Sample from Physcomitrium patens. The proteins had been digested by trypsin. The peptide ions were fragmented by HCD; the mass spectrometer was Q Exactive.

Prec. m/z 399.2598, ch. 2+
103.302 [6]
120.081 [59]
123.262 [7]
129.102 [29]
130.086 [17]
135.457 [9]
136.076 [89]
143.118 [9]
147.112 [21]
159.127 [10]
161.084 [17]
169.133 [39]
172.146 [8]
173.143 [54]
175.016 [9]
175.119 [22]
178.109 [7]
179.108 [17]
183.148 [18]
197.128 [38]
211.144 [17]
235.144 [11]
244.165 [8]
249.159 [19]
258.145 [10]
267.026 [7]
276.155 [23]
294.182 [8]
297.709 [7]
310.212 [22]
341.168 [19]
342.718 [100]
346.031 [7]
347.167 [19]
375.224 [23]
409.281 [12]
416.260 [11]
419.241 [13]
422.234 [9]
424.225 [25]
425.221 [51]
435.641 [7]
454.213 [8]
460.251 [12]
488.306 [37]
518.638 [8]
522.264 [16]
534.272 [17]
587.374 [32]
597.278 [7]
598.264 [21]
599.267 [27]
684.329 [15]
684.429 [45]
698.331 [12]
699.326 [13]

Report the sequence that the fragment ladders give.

Converting the precursor at m/z 399.2598 (2+) to neutral mass gives 796.505 Da.

y ladder, starting at 19.018 for water plus a proton, read from the C-terminus:
y1 147.112: +128.094 = K
y2 276.155: +129.043 = E
y3 375.224: +99.069 = V
y4 488.306: +113.082 = L/I
y5 587.374: +99.068 = V
y6 684.429: +97.055 = P
Subtract the last y ion from the whole peptide (MH+): 113.08 = L/I

Reading the b ions from the N-terminus, with a proton (1.007) as the start:
b2 211.144: +210.137 = a gap that may be L/I + P (this step gives no order)
b3 310.212: +99.068 = V

The assignment is IPVIVEK, and calculation gives its mass as 796.506 Da. These steps cannot tell L from I.

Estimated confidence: 0.99
Interpreted peaks:
m/z 342.718: y6(2+)
m/z 684.429: y6
m/z 488.306: y4
m/z 587.374: y5
m/z 129.102: y1-18
m/z 276.155: y2
m/z 375.224: y3
m/z 310.212: b3
m/z 147.112: y1
m/z 183.148: a2
m/z 130.086: y1-17
m/z 211.144: b2
m/z 409.281: internal PVIV
m/z 258.145: y2-18